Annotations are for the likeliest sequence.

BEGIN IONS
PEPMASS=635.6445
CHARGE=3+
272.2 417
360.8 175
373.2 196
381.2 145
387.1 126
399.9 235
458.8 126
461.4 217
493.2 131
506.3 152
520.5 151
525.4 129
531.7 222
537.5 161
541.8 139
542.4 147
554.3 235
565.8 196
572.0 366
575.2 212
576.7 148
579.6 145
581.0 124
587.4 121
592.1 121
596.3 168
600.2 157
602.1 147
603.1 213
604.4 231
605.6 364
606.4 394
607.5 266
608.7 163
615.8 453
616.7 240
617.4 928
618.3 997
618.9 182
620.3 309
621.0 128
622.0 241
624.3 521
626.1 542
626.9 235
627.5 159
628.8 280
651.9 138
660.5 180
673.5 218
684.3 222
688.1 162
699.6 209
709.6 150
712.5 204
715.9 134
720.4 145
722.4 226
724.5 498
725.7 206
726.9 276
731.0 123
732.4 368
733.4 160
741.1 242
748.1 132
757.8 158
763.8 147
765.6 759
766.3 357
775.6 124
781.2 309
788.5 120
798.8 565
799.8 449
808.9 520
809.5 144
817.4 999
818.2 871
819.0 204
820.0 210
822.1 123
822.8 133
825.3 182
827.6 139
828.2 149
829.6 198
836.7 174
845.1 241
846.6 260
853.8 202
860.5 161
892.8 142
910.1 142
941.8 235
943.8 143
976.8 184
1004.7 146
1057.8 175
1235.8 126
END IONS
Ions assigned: 272.2 (y_2), 387.1 (y_3), 399.9 (b_6 2+), 554.3 (y_9 2+), 587.4 (y_5), 603.1 (b_9 2+), 724.5 (b_11 2+), 817.4 (b_13 2+)
Top hit: KFFIYVQDYNEADPR
How sure: 85%
Competing matches: another sequence or form - 15%
Precursor mass error: +0.6 ppm
Explained intensity: 11%
Order taken from the database: K1-V6, Q7-Y9, P14-R15

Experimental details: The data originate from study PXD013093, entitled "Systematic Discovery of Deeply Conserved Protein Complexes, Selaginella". Source species: Selaginella moellendorffii. Conditions of this sample: run type: fraction series; material: green tissue; extract: native protein extract, size exclusion chromatography; fraction: SEC fraction 40. Enzyme: trypsin. MS used: Orbitrap Fusion Lumos. Expect fragment mass errors of up to 0.5 m/z.